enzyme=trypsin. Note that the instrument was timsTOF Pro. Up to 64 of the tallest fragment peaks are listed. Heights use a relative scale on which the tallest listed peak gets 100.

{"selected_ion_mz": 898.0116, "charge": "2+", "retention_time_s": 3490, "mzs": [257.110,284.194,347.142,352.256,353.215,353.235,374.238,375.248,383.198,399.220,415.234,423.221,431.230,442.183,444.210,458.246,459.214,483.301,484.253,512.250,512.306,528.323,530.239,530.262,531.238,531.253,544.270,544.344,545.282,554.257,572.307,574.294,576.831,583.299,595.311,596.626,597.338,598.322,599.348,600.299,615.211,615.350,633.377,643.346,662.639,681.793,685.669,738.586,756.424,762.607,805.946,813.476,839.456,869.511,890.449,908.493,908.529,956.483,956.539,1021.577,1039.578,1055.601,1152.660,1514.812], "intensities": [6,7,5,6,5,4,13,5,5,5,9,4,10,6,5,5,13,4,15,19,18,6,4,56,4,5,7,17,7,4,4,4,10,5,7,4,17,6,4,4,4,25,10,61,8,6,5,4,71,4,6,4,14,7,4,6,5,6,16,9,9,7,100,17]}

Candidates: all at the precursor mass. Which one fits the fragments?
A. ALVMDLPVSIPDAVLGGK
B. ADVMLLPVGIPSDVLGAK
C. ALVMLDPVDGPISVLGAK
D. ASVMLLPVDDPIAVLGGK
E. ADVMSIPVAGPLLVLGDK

Answer: A

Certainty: 0.90
Peaks accounted for:
| m/z | ion |
|---|---|
| 1152.66 | y12+ |
| 756.42 | y8+ |
| 643.35 | b6+ |
| 530.26 | b5+ |
| 615.35 | a6+ |
| 512.25 | b5-H2O+ |
| 544.34 | y6+ |
| 956.54 | y10+ |
| 839.46 | b8+ |
| 374.24 | y4+ |
| 633.38 | y13++ |
| 576.83 | y12++ |
| 1039.58 | b10+ |
| 415.23 | b4+ |
| 1021.58 | b10-H2O+ |
| 869.51 | y9+ |
| 1055.60 | y11+ |
| 284.19 | b3+ |
| 805.95 | y16++ |
| 908.49 | b9-H2O+ |
| 399.22 | internal-DAVL |